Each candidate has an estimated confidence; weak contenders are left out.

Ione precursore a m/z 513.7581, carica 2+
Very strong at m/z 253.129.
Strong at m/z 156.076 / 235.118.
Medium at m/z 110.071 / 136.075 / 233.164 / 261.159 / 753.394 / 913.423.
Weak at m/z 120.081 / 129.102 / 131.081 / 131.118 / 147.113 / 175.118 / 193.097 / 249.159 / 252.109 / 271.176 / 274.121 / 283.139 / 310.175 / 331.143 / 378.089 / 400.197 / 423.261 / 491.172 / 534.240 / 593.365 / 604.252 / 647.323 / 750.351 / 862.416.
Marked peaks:
129.102	y1-H2O
136.075	immonium Y
147.113	y1
274.121	b2
310.175	y2
423.261	y3
491.172	b4
593.365	y5
604.252	b5
753.394	y6
913.423	y7
Putative peptide: IC(cam)C(cam)GIIYK
Match probability: 99%
Matched intensity: 17%
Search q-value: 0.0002
Precursor neutral mass: 1025.502 Da
Residues the ladder does not order: none

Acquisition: The peptides result from digestion with trypsin. Instrument: Orbitrap Fusion Lumos.